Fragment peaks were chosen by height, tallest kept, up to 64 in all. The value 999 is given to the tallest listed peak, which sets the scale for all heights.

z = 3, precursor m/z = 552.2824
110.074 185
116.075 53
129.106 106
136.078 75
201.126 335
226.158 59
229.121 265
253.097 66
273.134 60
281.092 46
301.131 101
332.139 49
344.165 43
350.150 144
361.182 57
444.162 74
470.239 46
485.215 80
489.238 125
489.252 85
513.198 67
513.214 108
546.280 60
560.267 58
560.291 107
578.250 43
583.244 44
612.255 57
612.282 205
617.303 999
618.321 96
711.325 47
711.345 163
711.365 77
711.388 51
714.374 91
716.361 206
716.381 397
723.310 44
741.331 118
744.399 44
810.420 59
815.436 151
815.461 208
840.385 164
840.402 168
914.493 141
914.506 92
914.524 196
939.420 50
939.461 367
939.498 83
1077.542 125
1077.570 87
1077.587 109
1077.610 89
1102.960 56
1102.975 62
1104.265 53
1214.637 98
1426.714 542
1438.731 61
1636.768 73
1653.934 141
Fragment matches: 361.18 is y3, 489.24 is y4, 560.27 is y5, 617.30 is y6, 716.36 is y7, 815.44 is y8, 914.51 is y9, 1077.57 is y10, 1214.64 is y11, 1426.71 is y13, 229.12 is b2, 578.25 is b5, 741.33 is b6, 840.39 is b7, 939.46 is b8, 470.24 is b8 2+, 344.17 is y3-NH3, 723.31 is b6-H2O, 1077.54 is b10-H2O, 201.13 is a2, 546.28 is parent-H2O 3+, 253.10 is DH internal, 273.13 is HY-CO internal, 301.13 is HY internal, 350.15 is PDH internal, 513.21 is PDHY internal, 612.28 is PDHYV internal, 711.35 is PDHYVV internal, 110.07 is immonium H, 136.08 is immonium Y
Proposed sequence: VEPDHYVVVGAQRDA (prob. 0.99)
Modified residues: none
Chemical formula: C72H111N21O24
Error: +8.6 ppm
Intensity explained: 62%
Protein's organism: Homo sapiens
Neutral mass: 1653.825 Da

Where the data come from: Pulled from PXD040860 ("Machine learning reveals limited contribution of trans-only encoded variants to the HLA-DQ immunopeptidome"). Organism: Homo sapiens. These are peptides measured without any protease digest. Recorded on TripleTOF 5600.